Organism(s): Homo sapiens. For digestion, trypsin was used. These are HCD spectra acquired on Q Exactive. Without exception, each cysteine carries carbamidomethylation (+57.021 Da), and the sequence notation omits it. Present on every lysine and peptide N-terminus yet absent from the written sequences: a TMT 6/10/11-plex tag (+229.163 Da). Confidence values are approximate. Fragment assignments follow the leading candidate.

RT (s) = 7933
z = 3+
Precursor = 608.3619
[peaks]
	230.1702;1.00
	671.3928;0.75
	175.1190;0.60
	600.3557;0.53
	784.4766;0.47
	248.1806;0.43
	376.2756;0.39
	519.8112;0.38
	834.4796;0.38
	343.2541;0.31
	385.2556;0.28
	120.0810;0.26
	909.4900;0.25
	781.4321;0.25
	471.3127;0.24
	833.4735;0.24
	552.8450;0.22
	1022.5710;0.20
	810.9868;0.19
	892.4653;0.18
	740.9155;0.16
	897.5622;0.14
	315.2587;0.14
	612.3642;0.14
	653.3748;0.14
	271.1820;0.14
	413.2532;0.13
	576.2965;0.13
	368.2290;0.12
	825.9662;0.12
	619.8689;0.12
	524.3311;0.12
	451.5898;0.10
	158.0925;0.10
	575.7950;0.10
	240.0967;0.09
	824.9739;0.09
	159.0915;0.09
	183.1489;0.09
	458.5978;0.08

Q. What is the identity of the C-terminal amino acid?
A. R (arginine).

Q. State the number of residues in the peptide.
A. Peptide length = 13 residues.

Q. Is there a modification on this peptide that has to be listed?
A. No, none.

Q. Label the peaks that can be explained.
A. 158.0925: y1-NH3, 175.1190: y1, 230.1702: tag ion, 271.1820: y4²⁺, 315.2587: a1, 343.2541: b1, 368.2290: y3-NH3, 385.2556: y3, 451.5898: y11³⁺, 471.3127: b2, 524.3311: y4-NH3, 600.3557: b3, 612.3642: y10²⁺, 671.3928: b4, 740.9155: y12²⁺, 781.4321: y6-NH3, 784.4766: b5, 897.5622: b6, 909.4900: y7-NH3, 1022.5710: y8-NH3

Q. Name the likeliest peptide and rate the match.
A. LQEALLQQERPIR (99%)